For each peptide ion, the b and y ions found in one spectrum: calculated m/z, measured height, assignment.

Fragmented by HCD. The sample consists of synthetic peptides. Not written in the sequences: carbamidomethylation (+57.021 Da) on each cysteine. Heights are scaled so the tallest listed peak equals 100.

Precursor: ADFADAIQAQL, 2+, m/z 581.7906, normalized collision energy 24
-----
132.102;92 [y1]
187.071;29 [b2]
260.160;50 [y2]
331.198;48 [y3]
334.140;74 [b3]
405.177;37 [b4]
459.256;78 [y4]
520.204;52 [b5]
572.340;57 [y5]
591.241;100 [b6]
643.377;10 [y6]
704.325;85 [b7]
758.404;10 [y7]
829.441;11 [y8]
832.384;54 [b8]
903.421;38 [b9]
976.510;6 [y9]
1031.479;23 [b10]
-----

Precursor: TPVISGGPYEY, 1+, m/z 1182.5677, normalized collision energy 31
-----
199.108;29 [b2]
298.176;100 [b3]
311.124;9 [y2]
411.260;45 [b4]
474.187;3 [y3]
498.292;29 [b5]
555.314;9 [b6]
571.240;50 [y4]
612.335;26 [b7]
628.261;20 [y5]
685.283;6 [y6]
709.388;6 [b8]
772.315;22 [y7]
872.451;9 [b9]
885.399;10 [y8]
1001.494;12 [b10]
-----

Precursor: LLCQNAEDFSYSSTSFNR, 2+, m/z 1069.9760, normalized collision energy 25
-----
175.119;8 [y1]
227.175;8 [b2]
289.162;17 [y2]
387.206;31 [b3]
436.230;14 [y3]
515.265;15 [b4]
523.262;38 [y4]
624.310;24 [y5]
629.308;14 [b5]
700.345;24 [b6]
711.342;39 [y6]
798.374;87 [y7]
829.387;14 [b7]
876.877;6 [y15^2+]
944.414;21 [b8]
956.892;61 [y16^2+]
961.437;57 [y8]
1013.434;15 [y17^2+]
1048.469;100 [y9]
1091.483;14 [b9]
1178.515;8 [b10]
1195.538;60 [y10]
1310.565;83 [y11]
1439.607;79 [y12]
1510.645;63 [y13]
1624.687;52 [y14]
1752.746;20 [y15]
-----

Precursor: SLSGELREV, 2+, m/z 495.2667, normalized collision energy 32
-----
201.123;21 [b2]
288.155;2 [b3]
403.230;4 [y3]
516.314;19 [y4]
645.357;6 [y5]
702.378;21 [y6]
789.410;100 [y7]
-----

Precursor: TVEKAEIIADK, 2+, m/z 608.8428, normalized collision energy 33
-----
147.113;44 [y1]
201.123;82 [b2]
262.140;57 [y2]
330.166;13 [b3]
333.177;65 [y3]
386.216;2 [b7^2+]
444.263;22 [y8^2+]
446.261;45 [y4]
508.785;24 [y9^2+]
529.298;17 [b5]
558.319;17 [y10^2+]
559.345;29 [y5]
658.341;25 [b6]
688.388;30 [y6]
759.425;100 [y7]
771.425;31 [b7]
884.509;8 [b8]
887.520;51 [y8]
955.546;3 [b9]
1016.562;89 [y9]
1070.573;5 [b10]
1115.631;2 [y10]
-----

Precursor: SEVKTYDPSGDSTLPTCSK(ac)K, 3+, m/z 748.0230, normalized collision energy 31
-----
147.113;2 [y1]
217.082;12 [b2]
316.150;3 [b3]
317.218;4 [y2]
381.694;24 [y6^2+]
404.250;5 [y3]
438.236;4 [y7^2+]
444.245;2 [b4]
460.722;2 [b8^2+]
504.238;2 [b9^2+]
545.293;3 [b5]
564.281;8 [y4]
590.262;4 [b11^2+]
665.329;9 [y5]
708.356;4 [b6]
710.343;2 [y13^2+]
762.381;100 [y6]
823.383;23 [b7]
875.466;13 [y7]
963.425;4 [b18^2+]
976.513;5 [y8]
1007.468;8 [b9]
1063.545;3 [y9]
1064.490;3 [b10]
1179.516;6 [b11]
1235.594;2 [y11]
1367.596;3 [b13]
1480.680;2 [b14]
-----

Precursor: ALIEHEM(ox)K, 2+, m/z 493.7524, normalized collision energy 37
-----
147.113;18 [y1]
185.128;100 [b2]
280.628;14 [y4^2+]
294.148;36 [y2]
298.213;9 [b3]
401.692;35 [y6^2+]
423.191;22 [y3]
458.234;6 [y7^2+]
560.250;66 [y4]
564.314;9 [b5]
689.292;56 [y5]
693.357;7 [b6]
802.376;56 [y6]
-----

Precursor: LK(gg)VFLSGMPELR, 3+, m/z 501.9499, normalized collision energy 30
-----
175.119;5 [y1]
257.653;39 [y4^2+]
288.203;17 [y2]
323.173;2 [y5^2+]
356.229;2 [b2]
417.246;7 [y3]
455.298;2 [b3]
514.298;100 [y4]
602.366;10 [b4]
645.339;4 [y5]
702.360;13 [y6]
715.450;6 [b5]
789.392;15 [y7]
802.482;2 [b6]
859.504;26 [b7]
990.544;1 [b8]
-----

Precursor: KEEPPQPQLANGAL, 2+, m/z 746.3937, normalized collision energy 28
-----
132.102;11 [y1]
203.139;13 [y2]
258.145;5 [b2]
260.160;6 [y3]
374.203;3 [y4]
387.187;36 [b3]
445.241;3 [y5]
467.735;5 [b8^2+]
484.240;4 [b4]
524.277;16 [b9^2+]
558.325;2 [y6]
559.796;21 [b10^2+]
581.293;9 [b5]
616.817;8 [b11^2+]
645.328;27 [b12^2+]
680.846;24 [b13^2+]
709.352;100 [b6]
783.436;33 [y8]
806.404;3 [b7]
911.495;2 [y9]
934.463;17 [b8]
1047.547;28 [b9]
1105.600;15 [y11]
1118.584;38 [b10]
1232.627;4 [b11]
1289.648;3 [b12]
-----

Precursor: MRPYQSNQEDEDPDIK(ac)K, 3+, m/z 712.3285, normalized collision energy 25
-----
147.113;12 [y1]
288.149;48 [b2]
317.218;22 [y2]
321.695;18 [y5^2+]
338.665;4 [b5^2+]
379.208;4 [y6^2+]
430.302;5 [y3]
439.203;5 [b7^2+]
503.232;60 [b8^2+]
548.265;5 [b4]
567.753;52 [b9^2+]
625.267;20 [b10^2+]
629.794;5 [y10^2+]
642.382;100 [y5]
676.324;36 [b5]
689.788;16 [b11^2+]
747.302;36 [b12^2+]
757.409;41 [y6]
763.356;21 [b6]
877.398;23 [b7]
886.452;22 [y7]
924.418;29 [y15^2+]
994.936;6 [b16^2+]
1001.479;68 [y8]
1002.469;20 [y16^2+]
1005.457;19 [b8]
1130.521;31 [y9]
1134.500;6 [b9]
1493.596;5 [b12]
-----

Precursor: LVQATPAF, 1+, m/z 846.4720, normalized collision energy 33
-----
166.086;4 [y1]
213.160;23 [b2]
237.123;12 [y2]
334.176;100 [y3]
341.218;77 [b3]
412.255;51 [b4]
435.224;29 [y4]
513.303;26 [b5]
634.320;2 [y6]
-----

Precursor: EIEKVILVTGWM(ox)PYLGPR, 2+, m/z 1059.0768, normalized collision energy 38
-----
175.119;15 [y1]
243.134;46 [b2]
272.172;9 [y2]
329.193;18 [y3]
372.177;31 [b3]
442.277;11 [y4]
500.271;32 [b4]
599.340;100 [b5]
702.393;63 [y6]
712.424;28 [b6]
825.508;5 [b7]
849.429;5 [y7]
1035.508;9 [y8]
1092.530;15 [y9]
1193.577;31 [y10]
1292.646;20 [y11]
1405.730;15 [y12]
1518.814;9 [y13]
-----